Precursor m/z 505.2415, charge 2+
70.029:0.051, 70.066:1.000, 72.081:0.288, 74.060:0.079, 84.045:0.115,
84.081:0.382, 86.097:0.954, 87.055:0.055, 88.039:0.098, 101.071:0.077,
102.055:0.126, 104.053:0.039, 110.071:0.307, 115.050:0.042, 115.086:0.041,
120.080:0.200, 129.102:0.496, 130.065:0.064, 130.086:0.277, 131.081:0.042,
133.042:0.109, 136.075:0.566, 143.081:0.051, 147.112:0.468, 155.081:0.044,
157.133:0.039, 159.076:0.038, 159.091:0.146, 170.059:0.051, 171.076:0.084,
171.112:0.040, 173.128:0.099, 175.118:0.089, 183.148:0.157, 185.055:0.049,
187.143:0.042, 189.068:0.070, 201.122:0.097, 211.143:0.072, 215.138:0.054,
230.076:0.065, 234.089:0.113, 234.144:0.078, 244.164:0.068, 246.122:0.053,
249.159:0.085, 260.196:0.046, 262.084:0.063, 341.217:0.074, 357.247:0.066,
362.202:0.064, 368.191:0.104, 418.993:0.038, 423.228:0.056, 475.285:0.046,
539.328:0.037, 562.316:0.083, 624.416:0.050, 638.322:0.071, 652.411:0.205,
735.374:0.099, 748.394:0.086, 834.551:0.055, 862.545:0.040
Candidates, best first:
  C[+57.0215]TWSLGASK [0.99]
Elemental formula: C43H68N12O14S; Calculated mass: 1008.4699 Da; Explained intensity: 39%; Cleavages seen: 6 of 8; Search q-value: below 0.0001; Source protein: Cystathionine beta-synthase (CBS, A0A671XCX4); Position in protein: 76-84; Measured neutral mass: 1008.468 Da; Order not fixed by the main ion series: C1-T2, G6-A7
Ion assignments: y1 at 147.112 | y2 at 234.144 | y4 at 362.202 | y5 at 475.285 | y6 at 562.316 | y7 at 748.394 | b2 at 262.084 | y1-18 at 129.102 | y1-17 at 130.086 | a1 at 133.042 | a2 at 234.089 | T immonium at 74.060 | K-17 immonium at 84.081 | L/I immonium at 86.097 | W immonium at 159.091

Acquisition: Sample organism: Sparus aurata. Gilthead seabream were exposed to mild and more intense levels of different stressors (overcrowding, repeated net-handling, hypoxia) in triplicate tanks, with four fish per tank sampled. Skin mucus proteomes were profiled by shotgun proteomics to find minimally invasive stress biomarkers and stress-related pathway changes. The sample: material: skin mucus; treatment: hypoxia. Protease for the digest: trypsin. Mass spectrometer: Q Exactive.